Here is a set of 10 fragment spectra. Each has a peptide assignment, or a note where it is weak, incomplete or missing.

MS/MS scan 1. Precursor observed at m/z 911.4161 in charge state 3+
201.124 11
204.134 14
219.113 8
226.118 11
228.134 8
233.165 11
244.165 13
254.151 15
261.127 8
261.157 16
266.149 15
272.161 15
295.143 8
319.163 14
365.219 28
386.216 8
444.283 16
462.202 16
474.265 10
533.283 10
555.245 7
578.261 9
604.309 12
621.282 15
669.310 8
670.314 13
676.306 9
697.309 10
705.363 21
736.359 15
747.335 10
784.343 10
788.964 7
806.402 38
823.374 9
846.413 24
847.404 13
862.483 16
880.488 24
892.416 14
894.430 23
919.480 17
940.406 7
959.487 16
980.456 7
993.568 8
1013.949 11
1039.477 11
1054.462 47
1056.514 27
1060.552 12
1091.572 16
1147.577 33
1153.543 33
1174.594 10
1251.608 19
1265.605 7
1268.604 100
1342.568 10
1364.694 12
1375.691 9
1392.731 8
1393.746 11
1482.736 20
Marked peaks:
y2+ 261.157
y4+ 474.265
y6+ 736.359
y8+ 894.430
y9+ 1054.462
y10+ 1153.543
b5+ 621.282
b6+ 784.343
Peptide: YTDLQYIGEGAYGM(ox)VC(cam)SAFDNVNK as its M+1 isotope (confidence 0.90)
Calculated mass: 2730.1942 Da | Order taken from the database: Y1-Q5, I7-M14, S17-A18, F19-D20, N21-V22, N23-K24

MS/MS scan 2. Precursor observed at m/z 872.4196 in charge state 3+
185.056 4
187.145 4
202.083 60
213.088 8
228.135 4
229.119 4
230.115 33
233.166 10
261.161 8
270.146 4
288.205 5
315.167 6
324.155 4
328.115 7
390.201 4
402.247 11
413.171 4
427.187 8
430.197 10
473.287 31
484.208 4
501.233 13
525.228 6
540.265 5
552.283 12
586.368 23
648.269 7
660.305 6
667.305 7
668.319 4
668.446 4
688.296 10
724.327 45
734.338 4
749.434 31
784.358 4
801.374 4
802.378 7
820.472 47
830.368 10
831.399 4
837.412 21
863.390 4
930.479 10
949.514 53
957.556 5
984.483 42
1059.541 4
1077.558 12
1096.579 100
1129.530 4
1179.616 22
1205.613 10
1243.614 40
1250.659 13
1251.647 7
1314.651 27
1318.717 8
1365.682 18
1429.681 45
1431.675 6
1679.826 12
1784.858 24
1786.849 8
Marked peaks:
y4+ 552.283
y6+ 724.327
y7+ 837.412
y8+ 984.483
y15+ 1784.858
b2+ 261.161
b3+ 390.201
b6+ 667.305
b7+ 830.368
y10-NH3+ 1243.614
a2+ 233.166
a7+ 802.378
int(PPE) 324.155
int(PPESN) 525.228
int(PPESNY) 688.296
Peptide: LFEYGGYPPESNYLFLGDYVDR as its M+1 isotope (confidence 0.90)
Calculated mass: 2613.2064 Da | Order taken from the database: L1-F2, Y4-G6, P8-L14, G17-D18, Y19-R22

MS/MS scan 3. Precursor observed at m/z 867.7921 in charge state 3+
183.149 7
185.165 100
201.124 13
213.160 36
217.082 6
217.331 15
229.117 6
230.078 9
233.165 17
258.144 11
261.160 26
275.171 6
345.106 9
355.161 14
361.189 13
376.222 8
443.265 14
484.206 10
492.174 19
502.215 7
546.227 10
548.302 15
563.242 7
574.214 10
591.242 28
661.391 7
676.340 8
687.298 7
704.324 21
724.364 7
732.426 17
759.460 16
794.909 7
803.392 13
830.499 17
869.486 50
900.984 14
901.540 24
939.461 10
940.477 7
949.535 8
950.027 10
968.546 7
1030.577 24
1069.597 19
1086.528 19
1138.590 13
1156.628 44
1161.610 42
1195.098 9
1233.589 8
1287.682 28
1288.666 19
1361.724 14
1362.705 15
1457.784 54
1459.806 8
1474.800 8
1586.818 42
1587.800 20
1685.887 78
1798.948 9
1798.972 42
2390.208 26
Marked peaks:
y2+ 275.171
y3+ 376.222
y5+ 548.302
y6+ 661.391
y7+ 732.426
y8+ 869.486
y9+ 968.546
y10+ 1069.597
y11+ 1156.628
y12+ 1287.682
y14+ 1457.784
y15+ 1586.818
y16+ 1685.887
y17+ 1798.972
y18++ 949.535
y22++ 1195.098
b2+ 213.160
b6+ 704.324
b7+ 803.392
y2-NH3+ 258.144
b6-NH3+ 687.298
a2+ 185.165
int(TV) 201.124
int(IN(deam)) 229.117
int(DN) 230.078
int(N(deam)DN) 345.106
int(NFV) 361.189
int(N(deam)DNF) 492.174
Peptide: VIN(deam)DNFVIVEGLMSTVHAITATQK (confidence 0.70); or VINDN(deam)FVIVEGLMSTVHAITATQK (confidence 0.25)
The fragments leave the site open.

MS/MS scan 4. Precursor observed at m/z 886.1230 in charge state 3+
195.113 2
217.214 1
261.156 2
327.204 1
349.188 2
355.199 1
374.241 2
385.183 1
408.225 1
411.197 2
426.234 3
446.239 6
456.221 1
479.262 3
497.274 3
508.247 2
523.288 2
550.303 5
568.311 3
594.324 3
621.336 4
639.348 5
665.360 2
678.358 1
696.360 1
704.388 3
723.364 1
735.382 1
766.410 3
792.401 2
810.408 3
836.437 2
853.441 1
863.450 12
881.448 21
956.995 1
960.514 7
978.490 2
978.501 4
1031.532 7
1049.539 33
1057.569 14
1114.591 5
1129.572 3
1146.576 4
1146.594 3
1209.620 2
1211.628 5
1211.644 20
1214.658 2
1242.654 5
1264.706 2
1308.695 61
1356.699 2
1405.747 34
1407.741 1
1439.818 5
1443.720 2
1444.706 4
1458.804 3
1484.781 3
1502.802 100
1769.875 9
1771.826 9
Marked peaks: nothing assigned
Peptide: not identified

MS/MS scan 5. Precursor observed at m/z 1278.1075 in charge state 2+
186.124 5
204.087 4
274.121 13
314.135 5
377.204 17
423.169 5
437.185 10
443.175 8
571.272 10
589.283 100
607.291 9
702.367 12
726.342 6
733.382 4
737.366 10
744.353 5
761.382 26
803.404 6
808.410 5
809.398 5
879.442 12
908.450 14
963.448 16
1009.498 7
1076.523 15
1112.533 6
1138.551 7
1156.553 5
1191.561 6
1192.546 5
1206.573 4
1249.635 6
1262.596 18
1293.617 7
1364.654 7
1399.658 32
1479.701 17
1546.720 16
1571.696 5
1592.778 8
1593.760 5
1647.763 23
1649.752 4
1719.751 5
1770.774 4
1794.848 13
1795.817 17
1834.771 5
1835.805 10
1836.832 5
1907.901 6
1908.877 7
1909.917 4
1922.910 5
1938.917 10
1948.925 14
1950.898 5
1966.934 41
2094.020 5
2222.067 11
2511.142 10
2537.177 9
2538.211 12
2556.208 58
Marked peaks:
y3+ 377.204
y5+ 589.283
y6+ 702.367
y7+ 803.404
y8+ 963.448
y9+ 1076.523
y10+ 1191.561
y11+ 1262.596
y12+ 1399.658
y13+ 1546.720
y14+ 1647.763
y15+ 1794.848
y16+ 1907.901
y18+ 2222.067
b6+ 761.382
b7+ 908.450
b8+ 1009.498
b9+ 1156.553
b10+ 1293.617
b11+ 1364.654
b12+ 1479.701
b13+ 1592.778
b16+ 1966.934
y5-H2O+ 571.272
b6-NH3+ 744.353
b9-H2O+ 1138.551
b15-NH3+ 1836.832
b16-H2O+ 1948.925
a6+ 733.382
int(IC(cam)) 274.121
int(PDT) 314.135
int(PDTE) 443.175
Peptide: AFDEK(cam)LFTFHADIC(cam)TLPDTEK (confidence 0.35); or (cam)-AFDEKLFTFHADIC(cam)TLPDTEK (confidence 0.30); or AFDE(cam)KLFTFHADIC(cam)TLPDTEK (confidence 0.05); or anything else (confidence 0.30)
The fragments leave the site open.

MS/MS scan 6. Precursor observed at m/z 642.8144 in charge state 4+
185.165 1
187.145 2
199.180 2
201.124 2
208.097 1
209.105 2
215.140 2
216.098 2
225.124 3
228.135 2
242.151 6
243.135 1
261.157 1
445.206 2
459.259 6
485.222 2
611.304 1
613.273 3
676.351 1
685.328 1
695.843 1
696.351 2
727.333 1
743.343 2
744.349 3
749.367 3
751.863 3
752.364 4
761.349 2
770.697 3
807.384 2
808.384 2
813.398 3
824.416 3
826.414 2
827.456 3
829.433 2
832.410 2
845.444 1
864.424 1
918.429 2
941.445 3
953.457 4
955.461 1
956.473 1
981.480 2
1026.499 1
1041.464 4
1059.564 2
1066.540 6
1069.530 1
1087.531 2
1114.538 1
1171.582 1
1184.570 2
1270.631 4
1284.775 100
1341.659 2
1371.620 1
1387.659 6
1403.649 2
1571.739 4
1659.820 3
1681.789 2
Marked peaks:
y5+ 696.351
y6+ 824.416
y7+ 953.457
y8+ 1066.540
y15++ 1026.499
b2+ 242.151
b10+ 1403.649
b11++ 751.863
b12++ 808.384
y6-NH3+ 807.384
b2-NH3+ 225.124
b6-NH3+ 761.349
b7-NH3+ 955.461
b11-NH3++ 743.343
b11++ 13C 752.364
b7-NH3+ 13C 956.473
Peptide: LQQFFNH(cam)HM(ox)FVLEQEEYKK (confidence 0.20); or LQQFFNHH(cam)M(ox)FVLEQEEYKK (confidence 0.20); or anything else (confidence 0.60)
The fragments leave the site open.

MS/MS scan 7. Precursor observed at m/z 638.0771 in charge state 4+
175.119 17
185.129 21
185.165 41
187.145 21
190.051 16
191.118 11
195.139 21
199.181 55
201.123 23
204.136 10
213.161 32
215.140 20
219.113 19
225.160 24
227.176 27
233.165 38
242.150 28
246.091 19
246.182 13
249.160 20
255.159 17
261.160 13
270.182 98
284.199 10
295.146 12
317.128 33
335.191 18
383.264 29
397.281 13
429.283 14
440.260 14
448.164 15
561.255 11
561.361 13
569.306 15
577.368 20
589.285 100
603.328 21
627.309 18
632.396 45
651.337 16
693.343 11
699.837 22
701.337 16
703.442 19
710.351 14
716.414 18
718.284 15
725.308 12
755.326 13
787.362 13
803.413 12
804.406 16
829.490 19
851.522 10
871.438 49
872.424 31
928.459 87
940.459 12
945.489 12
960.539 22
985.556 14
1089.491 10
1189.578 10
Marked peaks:
y2+ 246.182
y3+ 440.260
y4+ 569.306
y7+ 928.459
b3+ 270.182
b4+ 383.264
Peptide: GLVLIAFSQYLQQC(cam)PFDEH(cam)VK (confidence 0.35); or anything else (confidence 0.65)

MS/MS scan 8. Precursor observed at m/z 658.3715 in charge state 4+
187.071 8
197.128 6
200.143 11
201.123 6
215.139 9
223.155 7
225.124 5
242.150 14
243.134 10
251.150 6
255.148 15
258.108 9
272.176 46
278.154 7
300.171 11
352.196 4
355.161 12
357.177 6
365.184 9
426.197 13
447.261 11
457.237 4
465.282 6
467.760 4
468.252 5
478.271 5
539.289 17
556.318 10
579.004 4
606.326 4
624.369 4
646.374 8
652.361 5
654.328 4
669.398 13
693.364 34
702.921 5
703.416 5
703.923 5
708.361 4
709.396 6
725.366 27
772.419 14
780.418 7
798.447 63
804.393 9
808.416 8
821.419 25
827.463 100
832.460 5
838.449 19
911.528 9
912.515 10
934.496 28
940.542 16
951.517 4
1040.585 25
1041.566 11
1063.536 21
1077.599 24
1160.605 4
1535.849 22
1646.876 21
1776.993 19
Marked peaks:
y4+ 447.261
y8+ 827.463
y9+ 940.542
y10+ 1077.599
y12++ 646.374
y13++ 702.921
b2+ 300.171
b4+ 468.252
b6+ 654.328
b7+ 725.366
b8+ 838.449
b9+ 951.517
b14-H2O+ 1535.849
a2+ 272.176
int(AGE) 258.108
int(TIH) 352.196
int(PAGE) 355.161
int(PAGEA) 426.197
int(ITIH) 465.282
Peptide: WLPAGEALLQM(ox)ITIHLPSPVTAQK (confidence 0.90)
Calculated mass: 2629.4302 Da | Order taken from the database: W1-L2, P3-A4, G5-E6, Q10-M11, T13-I14, P17-V20, T21-K24

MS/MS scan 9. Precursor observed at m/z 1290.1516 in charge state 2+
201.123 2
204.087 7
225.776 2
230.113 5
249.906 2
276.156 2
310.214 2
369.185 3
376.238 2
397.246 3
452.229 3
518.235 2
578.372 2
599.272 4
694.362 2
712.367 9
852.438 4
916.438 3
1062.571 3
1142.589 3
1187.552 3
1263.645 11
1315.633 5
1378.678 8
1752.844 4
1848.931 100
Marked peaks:
y2+ 276.156
y7+ 852.438
y9+ 1062.571
y12+ 1263.645
y13+ 1378.678
y17+ 1848.931
b11+ 1315.633
y17-NH3++ 916.438
b3-H2O+ 310.214
b4-H2O+ 397.246
b6-H2O+ 712.367
int(LS) 201.123
Peptide: LTLSWEPPYIDGGSPITNYVVEK as its M+1 isotope (confidence 0.90)
Calculated mass: 2577.3003 Da | Order taken from the database: L1-E6, P7-I10, G12-S14, P15-I16, T17-V21, E22-K23

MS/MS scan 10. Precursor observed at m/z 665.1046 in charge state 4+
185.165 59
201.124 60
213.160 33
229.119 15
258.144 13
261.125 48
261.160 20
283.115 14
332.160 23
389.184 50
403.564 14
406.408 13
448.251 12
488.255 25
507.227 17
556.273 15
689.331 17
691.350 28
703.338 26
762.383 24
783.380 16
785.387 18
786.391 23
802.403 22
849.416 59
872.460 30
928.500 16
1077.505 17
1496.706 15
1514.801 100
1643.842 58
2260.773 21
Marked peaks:
y14+ 1514.801
y15+ 1643.842
y17++ 928.500
b2+ 213.160
b5+ 556.273
b6+ 703.338
b7+ 802.403
y2-NH3+ 258.144
b7-NH3+ 785.387
a2+ 185.165
int(GLMS) 389.184
Peptide: VINDNFVIVEGLMSTVH(cam)AITATQK (confidence 0.30); or VINDNFVIVEGLM(cam)STVHAITATQK (confidence 0.05); or anything else (confidence 0.65)
The fragments leave the site open.

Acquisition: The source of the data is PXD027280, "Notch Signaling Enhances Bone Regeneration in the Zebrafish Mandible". The sample is from Danio rerio. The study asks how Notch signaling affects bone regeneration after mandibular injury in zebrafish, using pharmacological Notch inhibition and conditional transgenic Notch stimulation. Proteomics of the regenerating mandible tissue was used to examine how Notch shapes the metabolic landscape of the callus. Protease: trypsin. Measured on Q Exactive HF. Peaks come from MaxQuant's processed lists, in which most multiply charged fragments are given as 1+.